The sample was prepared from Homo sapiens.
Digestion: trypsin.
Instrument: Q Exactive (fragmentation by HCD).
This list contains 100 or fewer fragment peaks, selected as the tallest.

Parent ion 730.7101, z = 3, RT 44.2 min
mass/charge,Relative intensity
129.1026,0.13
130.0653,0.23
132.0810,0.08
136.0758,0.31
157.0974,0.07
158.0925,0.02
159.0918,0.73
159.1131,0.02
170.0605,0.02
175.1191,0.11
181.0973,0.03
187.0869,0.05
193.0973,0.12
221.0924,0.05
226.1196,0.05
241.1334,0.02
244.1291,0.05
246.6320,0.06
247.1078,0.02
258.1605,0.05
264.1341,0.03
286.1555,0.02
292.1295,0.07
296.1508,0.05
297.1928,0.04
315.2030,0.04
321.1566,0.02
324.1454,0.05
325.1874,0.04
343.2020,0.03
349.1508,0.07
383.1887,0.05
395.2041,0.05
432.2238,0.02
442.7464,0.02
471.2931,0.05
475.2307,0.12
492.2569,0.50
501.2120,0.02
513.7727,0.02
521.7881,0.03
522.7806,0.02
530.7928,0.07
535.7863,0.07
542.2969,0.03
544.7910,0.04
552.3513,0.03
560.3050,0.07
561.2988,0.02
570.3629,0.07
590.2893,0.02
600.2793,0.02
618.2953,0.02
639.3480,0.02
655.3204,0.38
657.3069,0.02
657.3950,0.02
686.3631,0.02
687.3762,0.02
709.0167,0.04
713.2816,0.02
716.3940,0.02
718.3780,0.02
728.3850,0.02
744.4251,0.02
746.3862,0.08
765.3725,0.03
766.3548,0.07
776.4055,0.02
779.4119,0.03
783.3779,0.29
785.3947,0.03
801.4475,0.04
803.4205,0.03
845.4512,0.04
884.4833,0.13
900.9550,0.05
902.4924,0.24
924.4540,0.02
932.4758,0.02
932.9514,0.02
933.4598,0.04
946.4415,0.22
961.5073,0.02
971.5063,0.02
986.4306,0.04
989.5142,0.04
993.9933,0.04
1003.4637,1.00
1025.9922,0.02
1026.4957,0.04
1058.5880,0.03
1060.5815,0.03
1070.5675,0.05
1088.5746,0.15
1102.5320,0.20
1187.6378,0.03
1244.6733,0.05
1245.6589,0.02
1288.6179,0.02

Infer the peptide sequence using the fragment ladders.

Precursor at m/z 730.7101 and 3+, hence neutral mass 2189.108 Da.

y ladder, read from the C-terminal end, beginning with water plus a proton (19.018):
y1 175.1191: +156.1013 = R
y3 395.2041: +220.0850 = a gap (could be G + Y, in either order)
y4 492.2569: +97.0528 = P
y5 655.3204: +163.0635 = Y
y6 783.3779: +128.0575 = Q
y7 946.4415: +163.0636 = Y
y8 1003.4637: +57.0222 = G
y9 1102.5320: +99.0683 = V
y10 1288.6179: +186.0859 = W
Subtracting the last y ion from MH+: 901.50 = an open gap

b series | from N-terminus | start H+ (1.007):
b 157.0974: +156.0901 = a gap (could be R, or G + V, in either order)
b 244.1291: +87.0317 = S
b 343.2020: +99.0729 = V
b 471.2931: +128.0911 = K
b 570.3629: +99.0698 = V
b 657.3950: +87.0321 = S
b 744.4251: +87.0301 = S
b 801.4475: +57.0224 = G
b 902.4924: +101.0449 = T
b 1088.5746: +186.0822 = W
b 1187.6378: +99.0632 = V
b 1244.6733: +57.0355 = G

Result: <156.0901>SVKVSSGTWVGYQYP<220.0850>R, incomplete where a mass is shown.

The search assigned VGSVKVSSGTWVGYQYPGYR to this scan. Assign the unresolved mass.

156.0901: VG, 156.090 by calculation
220.0850: GY, 220.085 by calculation
Peptide mass: 2189.091 Da (calculated).

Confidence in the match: confident
Ion assignments: 129.10 (a2) | 136.08 (imm Y) | 157.10 (b2) | 158.09 (y1-NH3) | 159.09 (imm W) | 175.12 (y1) | 193.10 (internal-GY-CO) | 221.09 (internal-GY) | 226.12 (b3-H2O) | 244.13 (b3) | 246.63 (y4²⁺) | 258.16 (internal-WV-CO) | 264.13 (internal-YQ-CO) | 286.16 (internal-WV) | 292.13 (internal-YQ) | 315.20 (a4) | 321.16 (y2-NH3) | 325.19 (b4-H2O) | 343.20 (b4) | 349.15 (internal-GYQ) | 395.20 (y3) | 442.75 (b10-H2O²⁺) | 471.29 (b5) | 475.23 (y4-NH3) | 492.26 (y4) | 535.79 (b11-H2O²⁺) | 544.79 (b11²⁺) | 552.35 (b6-H2O) | 570.36 (b6) | 655.32 (y5) | 657.40 (b7) | 744.43 (b8) | 766.35 (y6-NH3) | 783.38 (y6) | 801.45 (b9) | 884.48 (b10-H2O) | 902.49 (b10) | 924.45 (y16²⁺) | 946.44 (y7) | 986.43 (y8-NH3) | 1003.46 (y8) | 1060.58 (a11) | 1070.57 (b11-H2O) | 1088.57 (b11) | 1102.53 (y9) | 1187.64 (b12) | 1244.67 (b13) | 1288.62 (y10)